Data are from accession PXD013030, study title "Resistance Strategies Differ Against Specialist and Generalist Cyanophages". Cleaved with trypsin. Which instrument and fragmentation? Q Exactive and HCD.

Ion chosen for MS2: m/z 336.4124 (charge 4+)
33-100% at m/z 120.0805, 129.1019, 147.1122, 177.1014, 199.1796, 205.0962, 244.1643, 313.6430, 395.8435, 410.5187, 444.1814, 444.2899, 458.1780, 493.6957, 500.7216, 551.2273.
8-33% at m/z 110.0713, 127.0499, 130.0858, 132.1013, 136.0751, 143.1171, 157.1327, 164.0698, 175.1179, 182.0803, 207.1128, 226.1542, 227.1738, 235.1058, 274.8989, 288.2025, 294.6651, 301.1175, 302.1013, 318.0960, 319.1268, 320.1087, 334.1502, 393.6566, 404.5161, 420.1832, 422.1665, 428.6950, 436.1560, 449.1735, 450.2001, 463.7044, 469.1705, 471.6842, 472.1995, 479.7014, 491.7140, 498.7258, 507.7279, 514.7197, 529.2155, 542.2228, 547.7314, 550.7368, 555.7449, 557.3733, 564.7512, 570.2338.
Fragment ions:
147.1122  y1 +K
244.1643  y2 +P
428.6950  y7^2
507.7279  y9^2 +AS
564.7512  y10^2 +N
129.1019  y1-H2O
130.0858  y1-NH3
226.1542  y2-H2O
420.1832  y7-NH3^2
498.7258  y9-H2O^2
555.7449  y10-H2O^2
120.0805  F immonium
Best candidate: LTNASFINEAPK with a calcium ion in place of two protons (+37.947 Da) (unlocalised)
Certainty: weak, 40%
Could also be: something else [weak, 60%]